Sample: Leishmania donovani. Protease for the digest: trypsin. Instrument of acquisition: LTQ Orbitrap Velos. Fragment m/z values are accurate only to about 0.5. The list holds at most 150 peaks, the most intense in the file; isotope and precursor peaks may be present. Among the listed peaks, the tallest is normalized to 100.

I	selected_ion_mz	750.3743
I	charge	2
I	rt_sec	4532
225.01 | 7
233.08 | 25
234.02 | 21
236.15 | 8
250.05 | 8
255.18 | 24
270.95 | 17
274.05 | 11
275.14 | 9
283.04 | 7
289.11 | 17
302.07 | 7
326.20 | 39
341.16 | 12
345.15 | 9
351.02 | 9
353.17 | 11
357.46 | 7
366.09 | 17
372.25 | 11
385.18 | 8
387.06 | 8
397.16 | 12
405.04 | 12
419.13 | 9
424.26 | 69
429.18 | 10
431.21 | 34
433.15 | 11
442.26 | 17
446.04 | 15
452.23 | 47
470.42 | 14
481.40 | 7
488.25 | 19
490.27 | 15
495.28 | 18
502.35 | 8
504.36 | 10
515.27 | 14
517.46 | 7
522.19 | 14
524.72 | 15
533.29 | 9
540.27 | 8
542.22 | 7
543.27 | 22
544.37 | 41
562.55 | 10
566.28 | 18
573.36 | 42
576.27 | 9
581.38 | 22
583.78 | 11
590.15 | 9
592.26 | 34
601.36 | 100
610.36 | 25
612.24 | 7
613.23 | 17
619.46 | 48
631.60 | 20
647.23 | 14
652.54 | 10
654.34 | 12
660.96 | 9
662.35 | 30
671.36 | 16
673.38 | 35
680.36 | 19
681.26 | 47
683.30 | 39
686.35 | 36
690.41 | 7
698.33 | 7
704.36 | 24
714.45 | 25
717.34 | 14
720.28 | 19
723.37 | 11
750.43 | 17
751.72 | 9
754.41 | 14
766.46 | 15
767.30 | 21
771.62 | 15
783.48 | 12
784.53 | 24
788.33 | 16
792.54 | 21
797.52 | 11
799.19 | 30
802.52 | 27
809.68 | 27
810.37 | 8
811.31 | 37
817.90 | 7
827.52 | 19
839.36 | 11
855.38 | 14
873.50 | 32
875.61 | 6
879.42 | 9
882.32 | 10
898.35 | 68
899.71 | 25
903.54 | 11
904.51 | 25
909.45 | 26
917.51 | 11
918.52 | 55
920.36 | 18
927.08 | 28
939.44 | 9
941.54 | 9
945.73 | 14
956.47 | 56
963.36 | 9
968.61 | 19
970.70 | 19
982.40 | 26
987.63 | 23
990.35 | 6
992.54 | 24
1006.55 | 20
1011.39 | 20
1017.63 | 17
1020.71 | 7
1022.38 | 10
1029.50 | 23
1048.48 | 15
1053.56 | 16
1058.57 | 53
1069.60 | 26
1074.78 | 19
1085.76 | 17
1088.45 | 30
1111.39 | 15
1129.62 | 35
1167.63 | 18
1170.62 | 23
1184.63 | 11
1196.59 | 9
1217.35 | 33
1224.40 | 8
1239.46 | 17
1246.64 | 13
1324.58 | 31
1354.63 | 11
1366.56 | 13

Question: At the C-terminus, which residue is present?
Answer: Arginine (R)

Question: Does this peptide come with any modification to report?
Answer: The answer is no.

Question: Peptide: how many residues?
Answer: Residue count: 13.

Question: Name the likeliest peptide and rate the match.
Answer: EQLAANAEELQQR (fairly high)

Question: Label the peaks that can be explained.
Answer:
  424.26 b4-H2O
  956.47 b9
  1058.57 y9
  544.37 y4
  686.35 y12++
  1129.62 y10
  673.38 y5
  431.21 y3
  873.50 y7
  802.52 y6
  1069.60 b10
  610.36 b6-NH3
  987.63 y8
  827.52 b8
  680.36 b7-H2O
  495.28 b5-H2O
  442.26 b4
  353.17 b3-H2O
  939.44 b9-NH3
  810.37 b8-NH3
  698.33 b7

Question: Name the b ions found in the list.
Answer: b4, b7, b8, b9 and b10.

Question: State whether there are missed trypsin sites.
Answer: None present.

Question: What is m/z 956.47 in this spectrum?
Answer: The identity of the m/z 956.47 peak is b9: the first 9 residues (EQLAANAEE), charge 1+.

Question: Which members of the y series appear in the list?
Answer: y3, y4, y5, y6, y7, y8, y9, y10 and y12.